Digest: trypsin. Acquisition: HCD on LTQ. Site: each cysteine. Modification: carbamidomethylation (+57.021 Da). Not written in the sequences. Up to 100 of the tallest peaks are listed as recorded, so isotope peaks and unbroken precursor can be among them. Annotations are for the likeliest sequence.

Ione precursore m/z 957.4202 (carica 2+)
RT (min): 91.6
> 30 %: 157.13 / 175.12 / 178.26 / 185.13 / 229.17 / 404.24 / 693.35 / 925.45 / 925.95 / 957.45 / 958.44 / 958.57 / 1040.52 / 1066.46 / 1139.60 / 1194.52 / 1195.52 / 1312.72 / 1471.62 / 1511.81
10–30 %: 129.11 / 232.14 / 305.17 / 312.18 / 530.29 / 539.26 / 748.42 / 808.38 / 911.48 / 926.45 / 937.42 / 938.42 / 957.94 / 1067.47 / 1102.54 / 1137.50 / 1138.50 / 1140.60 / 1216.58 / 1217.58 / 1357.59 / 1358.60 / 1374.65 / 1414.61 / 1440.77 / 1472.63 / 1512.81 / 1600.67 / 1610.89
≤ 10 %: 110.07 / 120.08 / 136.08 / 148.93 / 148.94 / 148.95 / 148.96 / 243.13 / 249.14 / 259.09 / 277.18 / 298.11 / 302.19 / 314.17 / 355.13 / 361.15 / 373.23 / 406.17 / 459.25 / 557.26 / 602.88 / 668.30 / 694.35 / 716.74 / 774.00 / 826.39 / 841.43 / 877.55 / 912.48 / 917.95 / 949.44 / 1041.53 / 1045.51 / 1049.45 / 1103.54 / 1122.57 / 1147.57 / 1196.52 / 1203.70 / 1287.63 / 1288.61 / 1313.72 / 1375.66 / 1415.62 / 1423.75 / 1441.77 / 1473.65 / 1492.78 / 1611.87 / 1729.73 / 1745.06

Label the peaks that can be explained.
1194.52  y10
1195.52  y10 isotope
157.13  a2
175.12  y1
1066.46  y8
185.13  b2
693.35  y5
1471.62  y13
1472.63  y13 isotope
1137.50  y9
1414.61  y12
1358.60  y11 isotope
808.38  y6
1357.59  y11
1138.50  y9 isotope
937.42  y7
530.29  y4
1067.47  y8 isotope
1600.67  y14
938.42  y7 isotope
312.18  y2
459.25  y3
694.35  y5 isotope
1415.62  y12 isotope
1729.73  y15
1196.52  y10 2nd isotope
136.08  Imm-Y
120.08  Imm-F
110.07  Imm-H
557.26  b6
314.17  b3

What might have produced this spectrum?
ALEEGGYGAEEDYAFHR
Estimated probability: 0.99

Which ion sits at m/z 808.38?
That peak, m/z 808.38, is y6: the last 6 residues (DYAFHR), charge 1+.

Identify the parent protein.
Transcriptional regulator protein, GntR family (RHE_PE00398, Q2K138), residues 143 to 159.

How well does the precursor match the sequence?
Referenced to the computed m/z of 957.4187, the error is +1.6 ppm.

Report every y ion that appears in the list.
y1, y2, y3, y4, y5, y6, y7, y8, y9, y10, y11, y12, y13, y14 and y15.